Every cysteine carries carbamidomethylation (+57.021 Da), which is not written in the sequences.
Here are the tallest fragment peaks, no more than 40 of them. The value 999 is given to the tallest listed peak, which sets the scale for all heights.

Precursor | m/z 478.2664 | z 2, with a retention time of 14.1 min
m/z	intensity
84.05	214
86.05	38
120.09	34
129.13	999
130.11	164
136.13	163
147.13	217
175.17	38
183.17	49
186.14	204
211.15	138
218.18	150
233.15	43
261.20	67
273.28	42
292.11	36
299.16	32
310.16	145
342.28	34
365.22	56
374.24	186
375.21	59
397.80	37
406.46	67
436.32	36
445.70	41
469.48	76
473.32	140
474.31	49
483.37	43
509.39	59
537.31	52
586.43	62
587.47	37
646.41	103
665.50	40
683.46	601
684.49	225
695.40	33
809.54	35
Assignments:
147.13  y1 +K
310.16  y2 +Y
473.32  y3 +Y
586.43  y4 +L
683.46  y5 +P
406.46  y6 2+ +K
273.28  b3 +SGK
483.37  b5 +PL
646.41  b6 +Y
809.54  b7 +Y
129.13  y1-H2O
665.50  y5-H2O
469.48  precursor-H2O 2+
86.05  immonium L/I
136.13  immonium Y
474.31  y3 isotope
684.49  y5 isotope
Peptide matches: {"SGKPLYYK": "99%"}
Matched intensity: 63%
Bonds covered: 6 of 7
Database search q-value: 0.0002
Organism: Toxoplasma gondii
Residues whose order the peaks leave open: S1-G2

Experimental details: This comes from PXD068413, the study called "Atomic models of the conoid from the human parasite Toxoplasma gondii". The sample was prepared from Toxoplasma gondii. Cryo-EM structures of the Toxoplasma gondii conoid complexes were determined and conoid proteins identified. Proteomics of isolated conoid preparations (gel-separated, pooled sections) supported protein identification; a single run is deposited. Isolated conoid preparation run on 12% Bis-Tris SDS-PAGE, lanes cut into three sections and pooled, in-gel trypsin digestion; 2 h gradient on C18 CSH nanocolumn, Orbitrap Eclipse OT-IT-HCD. Peptides were generated by digestion with trypsin. These spectra were measured on Orbitrap Eclipse. Low-resolution MS/MS; allow 0.5 m/z on fragment masses.